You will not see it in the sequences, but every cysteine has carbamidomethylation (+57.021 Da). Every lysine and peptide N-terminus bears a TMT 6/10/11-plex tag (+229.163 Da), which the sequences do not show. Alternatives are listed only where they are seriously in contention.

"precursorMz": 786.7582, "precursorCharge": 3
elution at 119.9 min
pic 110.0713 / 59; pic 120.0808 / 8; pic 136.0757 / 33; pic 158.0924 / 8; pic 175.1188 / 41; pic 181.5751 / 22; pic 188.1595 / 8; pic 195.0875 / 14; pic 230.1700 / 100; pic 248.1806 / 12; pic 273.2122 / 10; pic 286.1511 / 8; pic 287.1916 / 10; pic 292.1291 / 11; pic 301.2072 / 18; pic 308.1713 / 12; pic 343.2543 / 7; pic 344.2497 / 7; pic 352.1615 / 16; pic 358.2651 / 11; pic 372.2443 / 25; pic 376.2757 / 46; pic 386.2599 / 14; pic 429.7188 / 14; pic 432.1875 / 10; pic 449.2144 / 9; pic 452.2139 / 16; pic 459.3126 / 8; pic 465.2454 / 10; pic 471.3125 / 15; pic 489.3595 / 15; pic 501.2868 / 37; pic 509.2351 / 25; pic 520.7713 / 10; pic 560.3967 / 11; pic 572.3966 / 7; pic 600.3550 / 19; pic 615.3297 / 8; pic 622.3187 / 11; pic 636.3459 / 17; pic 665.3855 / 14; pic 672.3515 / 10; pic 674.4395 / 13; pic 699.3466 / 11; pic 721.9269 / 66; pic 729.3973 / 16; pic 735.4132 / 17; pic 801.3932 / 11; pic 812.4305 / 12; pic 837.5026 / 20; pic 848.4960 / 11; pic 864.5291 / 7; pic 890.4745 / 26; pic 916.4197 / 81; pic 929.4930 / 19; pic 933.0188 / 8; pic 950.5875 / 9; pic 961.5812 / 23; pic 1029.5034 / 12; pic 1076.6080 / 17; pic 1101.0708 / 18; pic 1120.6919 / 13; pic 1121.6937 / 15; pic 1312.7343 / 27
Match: GVDNGEDIPRDLLVGIYQR (prob. 99%)
PTMs: only the fixed ones
Formula: C100[13C]4H169N28[15N]O33
Theoretical neutral mass: 2357.2542 Da
Precursor mass error: -0.6 ppm
Share of listed intensity explained: 54%
Cleavages seen: 15 of 18
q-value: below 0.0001
Protein: IQ motif and SEC7 domain-containing protein 2 (Iqsec2, Q5DU25)
Protein positions: 907-925
Observed mass: 2357.253 Da
Fragment ions:
ion	m/z
Imm-Y	136.0757
y_1-NH3	158.0924
y_1	175.1188
whole tag	230.1700
y_2-NH3	286.1511
b_1	287.1916
internal-YQ	292.1291
a_2	358.2651
b_2	386.2599
y_3-NH3	449.2144
b_3	501.2868
b_4	615.3297
y_5	636.3459
y_11++	665.3855
b_5	672.3515
b_11++	699.3466
y_12++	721.9269
y_6	735.4132
b_6	801.3932
b_13++	812.4305
y_7	848.4960
b_15++	890.4745
b_7	916.4197
y_16++	929.4930
y_8	961.5812
b_8	1029.5034
y_9	1076.6080
y_11-NH3	1312.7343

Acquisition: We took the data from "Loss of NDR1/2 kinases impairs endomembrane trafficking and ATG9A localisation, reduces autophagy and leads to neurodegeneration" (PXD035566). Sample origin: Mus musculus. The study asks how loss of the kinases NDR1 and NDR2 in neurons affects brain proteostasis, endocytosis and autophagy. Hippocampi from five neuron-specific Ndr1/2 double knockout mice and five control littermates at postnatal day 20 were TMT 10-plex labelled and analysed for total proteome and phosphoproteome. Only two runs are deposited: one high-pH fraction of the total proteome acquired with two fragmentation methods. Experimental condition: strain: C57BL/6J background; material: hippocampus; time: postnatal day 20; extract: total proteome (phospho-enrichment flow-through), high-pH reversed-phase fraction; tmt mix: 5 control and 5 Ndr1/2 double knockout hippocampi; fraction: high-pH fraction 4. Peptides were generated by digestion with trypsin. The fragmentation method was HCD, and the measurements were made on Orbitrap Eclipse.